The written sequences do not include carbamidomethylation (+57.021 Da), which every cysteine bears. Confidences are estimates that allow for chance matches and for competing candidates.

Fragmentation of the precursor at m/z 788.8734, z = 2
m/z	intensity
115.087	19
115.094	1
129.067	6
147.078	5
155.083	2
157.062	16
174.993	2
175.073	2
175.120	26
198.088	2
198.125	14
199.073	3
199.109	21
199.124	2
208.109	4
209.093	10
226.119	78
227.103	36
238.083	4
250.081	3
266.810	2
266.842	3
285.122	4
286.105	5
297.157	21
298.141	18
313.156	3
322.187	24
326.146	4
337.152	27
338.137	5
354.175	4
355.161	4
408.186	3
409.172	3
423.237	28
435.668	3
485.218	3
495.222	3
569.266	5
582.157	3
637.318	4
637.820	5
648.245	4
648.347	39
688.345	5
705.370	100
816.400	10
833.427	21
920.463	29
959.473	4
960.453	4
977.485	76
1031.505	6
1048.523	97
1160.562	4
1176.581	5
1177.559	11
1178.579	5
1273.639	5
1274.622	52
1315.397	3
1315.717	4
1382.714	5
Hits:
1) SSQPQ(deam)AGSQGPQTFR, 90%
2) SSQ(deam)PQAGSQGPQTFR, 5%
The fragments leave the site open.
Mods: deamidation on Q5
Precursor error: +2.9 ppm
Matched intensity: 81%
Cleavages seen: 12 of 14
Protein: RING-type E3 ubiquitin-protein ligase PPIL2 (PPIL2, Q13356)
Precursor neutral mass: 1575.732 Da
Order taken from the database: P11-Q12
Fragment annotation for the first candidate:
129.067	AG internal
147.078	a(2)
155.083	GP internal
157.062	b(2)-H2O
175.073	b(2)
175.120	y(1)
198.125	QP-CO internal
199.109	PQ(deam)-CO internal
226.119	QP internal
227.103	PQ(deam) internal
285.122	b(3)-H2O
286.105	b(3)-NH3
298.141	PQ(deam)A internal
322.187	y(2)
355.161	QPQ(deam) internal
423.237	y(3)
637.820	y(12)++
648.347	y(5)
688.345	y(6)-NH3
705.370	y(6)
816.400	y(7)-NH3
833.427	y(7)
920.463	y(8)
959.473	y(9)-H2O
960.453	y(9)-NH3
977.485	y(9)
1031.505	y(10)-NH3
1048.523	y(10)
1177.559	y(11)
1274.622	y(12)

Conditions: Source species: Homo sapiens. Enzyme: trypsin. Fragmented using HCD.